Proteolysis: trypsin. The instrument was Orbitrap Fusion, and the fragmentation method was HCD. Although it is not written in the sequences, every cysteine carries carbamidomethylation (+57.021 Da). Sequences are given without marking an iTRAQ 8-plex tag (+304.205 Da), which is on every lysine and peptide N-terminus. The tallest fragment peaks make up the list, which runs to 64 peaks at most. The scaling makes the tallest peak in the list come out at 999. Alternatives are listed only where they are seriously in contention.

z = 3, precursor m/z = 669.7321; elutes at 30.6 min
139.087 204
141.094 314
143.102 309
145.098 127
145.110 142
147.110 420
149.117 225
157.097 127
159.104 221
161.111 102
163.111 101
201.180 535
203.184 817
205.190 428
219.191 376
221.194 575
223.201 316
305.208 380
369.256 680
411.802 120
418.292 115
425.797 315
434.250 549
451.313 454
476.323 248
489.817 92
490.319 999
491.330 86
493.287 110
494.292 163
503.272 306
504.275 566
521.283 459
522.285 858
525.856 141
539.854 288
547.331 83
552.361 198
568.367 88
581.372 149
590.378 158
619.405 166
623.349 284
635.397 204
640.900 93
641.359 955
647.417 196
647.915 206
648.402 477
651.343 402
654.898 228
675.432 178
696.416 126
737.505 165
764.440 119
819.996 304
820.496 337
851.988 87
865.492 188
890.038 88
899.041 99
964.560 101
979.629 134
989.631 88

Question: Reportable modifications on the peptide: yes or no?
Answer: Yes, list oxidation on M7.

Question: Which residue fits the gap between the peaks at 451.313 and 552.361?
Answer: The spacing of 101.048 matches threonine (T), whose residue mass is 101.048.

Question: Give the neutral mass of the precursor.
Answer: Mass (neutral) 2006.174 Da, computed as (m/z − 1.00728) × 3.

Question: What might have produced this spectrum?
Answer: KLEVTEM(ox)TK
Est. probability: 99%

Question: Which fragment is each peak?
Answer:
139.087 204 ?
141.094 314 ?
143.102 309 ?
145.098 127 ?
145.110 142 ?
147.110 420 ?
149.117 225 ?
157.097 127 ?
159.104 221 ?
161.111 102 ?
163.111 101 ?
201.180 535 ?
203.184 817 ?
205.190 428 ?
219.191 376 ?
221.194 575 ?
223.201 316 ?
305.208 380 whole tag
369.256 680 b1++
411.802 120 ?
418.292 115 ?
425.797 315 b2++
434.250 549 ?
451.313 454 y1
476.323 248 ?
489.817 92 ?
490.319 999 b3++
491.330 86 ?
493.287 110 ?
494.292 163 ?
503.272 306 ?
504.275 566 ?
521.283 459 ?
522.285 858 ?
525.856 141 ?
539.854 288 b4++
547.331 83 ?
552.361 198 y2
568.367 88 ?
581.372 149 b5-H2O++
590.378 158 b5++
619.405 166 ?
623.349 284 ?
635.397 204 y3-CH4SO
640.900 93 ?
641.359 955 ?
647.417 196 ?
647.915 206 ?
648.402 477 ?
651.343 402 ?
654.898 228 b6++
675.432 178 ?
696.416 126 ?
737.505 165 b1
764.440 119 y4-CH4SO
819.996 304 ?
820.496 337 ?
851.988 87 ?
865.492 188 ?
890.038 88 ?
899.041 99 ?
964.560 101 ?
979.629 134 b3
989.631 88 ?

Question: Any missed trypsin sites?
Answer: Yes; the enzyme missed 1, after K1.

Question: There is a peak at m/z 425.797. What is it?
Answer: The ion b2++ gives the peak at m/z 425.797; it corresponds to the first 2 residues (KL), charge 2+.

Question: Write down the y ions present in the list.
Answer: y1 and y2.

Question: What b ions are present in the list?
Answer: b1, b2, b3, b4, b5 and b6.